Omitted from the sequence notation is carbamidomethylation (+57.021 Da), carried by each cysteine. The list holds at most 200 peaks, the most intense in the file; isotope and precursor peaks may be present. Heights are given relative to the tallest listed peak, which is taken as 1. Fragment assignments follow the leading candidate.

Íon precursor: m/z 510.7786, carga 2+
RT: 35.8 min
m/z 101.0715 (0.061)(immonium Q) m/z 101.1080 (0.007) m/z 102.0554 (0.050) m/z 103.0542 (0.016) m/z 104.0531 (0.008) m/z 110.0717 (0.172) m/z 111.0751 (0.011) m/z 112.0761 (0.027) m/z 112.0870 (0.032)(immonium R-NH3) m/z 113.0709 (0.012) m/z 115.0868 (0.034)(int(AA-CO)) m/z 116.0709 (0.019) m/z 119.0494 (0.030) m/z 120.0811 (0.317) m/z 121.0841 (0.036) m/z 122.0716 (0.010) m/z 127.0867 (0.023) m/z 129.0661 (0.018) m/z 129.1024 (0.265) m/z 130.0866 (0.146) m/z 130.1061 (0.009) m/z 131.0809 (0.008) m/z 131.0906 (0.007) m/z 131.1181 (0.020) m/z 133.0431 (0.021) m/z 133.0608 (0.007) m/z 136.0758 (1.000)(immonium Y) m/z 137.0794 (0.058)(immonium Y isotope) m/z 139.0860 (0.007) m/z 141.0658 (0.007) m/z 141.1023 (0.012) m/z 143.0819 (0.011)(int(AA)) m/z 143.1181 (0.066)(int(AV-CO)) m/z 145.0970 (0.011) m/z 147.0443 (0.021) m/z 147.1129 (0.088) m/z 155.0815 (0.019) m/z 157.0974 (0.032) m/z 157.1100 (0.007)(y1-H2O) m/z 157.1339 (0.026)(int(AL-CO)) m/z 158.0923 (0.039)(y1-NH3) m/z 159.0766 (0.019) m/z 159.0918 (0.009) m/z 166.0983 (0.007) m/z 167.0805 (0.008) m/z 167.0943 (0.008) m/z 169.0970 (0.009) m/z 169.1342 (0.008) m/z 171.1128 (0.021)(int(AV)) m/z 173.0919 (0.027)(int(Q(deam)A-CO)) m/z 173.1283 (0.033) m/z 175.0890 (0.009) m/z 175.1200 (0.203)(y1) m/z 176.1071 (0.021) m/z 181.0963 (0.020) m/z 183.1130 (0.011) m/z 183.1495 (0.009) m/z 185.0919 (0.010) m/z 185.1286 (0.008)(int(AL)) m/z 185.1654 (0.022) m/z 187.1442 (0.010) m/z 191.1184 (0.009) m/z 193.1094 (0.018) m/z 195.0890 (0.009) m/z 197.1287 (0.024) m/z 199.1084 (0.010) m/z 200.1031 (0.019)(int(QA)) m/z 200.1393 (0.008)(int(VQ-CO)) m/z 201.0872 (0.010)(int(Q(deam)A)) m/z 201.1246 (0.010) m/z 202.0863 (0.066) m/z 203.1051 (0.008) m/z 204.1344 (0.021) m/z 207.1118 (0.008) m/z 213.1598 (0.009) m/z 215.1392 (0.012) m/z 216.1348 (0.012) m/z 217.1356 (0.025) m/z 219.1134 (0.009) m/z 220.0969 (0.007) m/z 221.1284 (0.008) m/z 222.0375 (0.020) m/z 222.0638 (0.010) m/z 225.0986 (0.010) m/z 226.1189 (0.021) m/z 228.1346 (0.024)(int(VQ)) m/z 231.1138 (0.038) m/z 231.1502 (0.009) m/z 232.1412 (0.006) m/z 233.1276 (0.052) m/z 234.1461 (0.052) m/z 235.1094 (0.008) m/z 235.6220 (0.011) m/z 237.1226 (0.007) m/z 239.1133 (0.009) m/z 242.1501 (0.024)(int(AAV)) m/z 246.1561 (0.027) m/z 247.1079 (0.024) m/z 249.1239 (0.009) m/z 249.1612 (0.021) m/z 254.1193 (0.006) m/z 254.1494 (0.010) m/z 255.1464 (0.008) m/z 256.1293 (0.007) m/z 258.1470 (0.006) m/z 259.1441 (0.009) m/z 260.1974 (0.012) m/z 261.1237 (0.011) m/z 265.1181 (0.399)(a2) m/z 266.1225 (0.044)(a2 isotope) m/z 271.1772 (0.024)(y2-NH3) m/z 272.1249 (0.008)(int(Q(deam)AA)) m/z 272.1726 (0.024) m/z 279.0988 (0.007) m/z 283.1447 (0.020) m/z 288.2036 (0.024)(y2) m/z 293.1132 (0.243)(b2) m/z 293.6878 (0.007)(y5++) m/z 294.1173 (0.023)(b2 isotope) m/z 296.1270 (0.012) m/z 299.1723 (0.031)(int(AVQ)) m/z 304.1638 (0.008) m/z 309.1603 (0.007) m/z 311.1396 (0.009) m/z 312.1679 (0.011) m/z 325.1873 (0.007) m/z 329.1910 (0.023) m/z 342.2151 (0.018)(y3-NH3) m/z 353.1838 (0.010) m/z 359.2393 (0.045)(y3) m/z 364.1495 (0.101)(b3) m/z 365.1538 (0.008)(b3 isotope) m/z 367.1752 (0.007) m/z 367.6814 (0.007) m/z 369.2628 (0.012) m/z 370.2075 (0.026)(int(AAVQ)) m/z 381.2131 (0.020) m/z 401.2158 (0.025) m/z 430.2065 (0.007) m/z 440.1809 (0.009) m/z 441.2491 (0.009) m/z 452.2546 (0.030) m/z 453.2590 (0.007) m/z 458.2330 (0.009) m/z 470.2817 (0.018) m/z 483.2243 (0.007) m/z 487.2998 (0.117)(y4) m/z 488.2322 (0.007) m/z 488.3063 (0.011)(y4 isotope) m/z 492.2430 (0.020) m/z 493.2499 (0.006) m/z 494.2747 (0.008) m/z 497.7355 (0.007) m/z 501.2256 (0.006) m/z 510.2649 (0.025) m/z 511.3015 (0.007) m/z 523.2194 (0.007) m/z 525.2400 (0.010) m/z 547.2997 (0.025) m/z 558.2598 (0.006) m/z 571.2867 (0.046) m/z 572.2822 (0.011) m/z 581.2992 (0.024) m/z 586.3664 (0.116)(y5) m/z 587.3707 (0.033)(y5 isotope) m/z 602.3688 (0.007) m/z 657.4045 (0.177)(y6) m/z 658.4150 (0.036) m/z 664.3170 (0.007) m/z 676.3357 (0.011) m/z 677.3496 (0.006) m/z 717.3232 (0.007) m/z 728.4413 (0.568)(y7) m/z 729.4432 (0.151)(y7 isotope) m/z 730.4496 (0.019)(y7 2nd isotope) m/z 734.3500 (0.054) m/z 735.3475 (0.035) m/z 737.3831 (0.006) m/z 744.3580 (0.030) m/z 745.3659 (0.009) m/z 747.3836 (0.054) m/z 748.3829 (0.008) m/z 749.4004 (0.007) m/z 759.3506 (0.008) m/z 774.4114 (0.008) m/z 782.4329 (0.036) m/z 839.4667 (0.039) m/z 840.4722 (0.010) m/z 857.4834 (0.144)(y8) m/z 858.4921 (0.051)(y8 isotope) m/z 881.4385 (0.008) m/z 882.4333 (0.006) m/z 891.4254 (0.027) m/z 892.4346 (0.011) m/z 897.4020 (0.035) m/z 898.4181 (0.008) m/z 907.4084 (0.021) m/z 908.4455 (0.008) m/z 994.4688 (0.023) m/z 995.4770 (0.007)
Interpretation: YQ(deam)AAVQALR
Match confidence: confident, 99%
PTMs: deamidation on Q2
Formula: C45H73N13O14
Matched intensity: 55%
Protein's organism: Homo sapiens
Precursor neutral mass: 1019.543 Da
Order not shown by the fragments: none

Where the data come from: The origin of the sample is Homo sapiens. Experimental condition: material: liver tissue; method: LC-MS/MS, Q Exactive HF. The protein sample was treated with trypsin for digestion. Fragmented using HCD.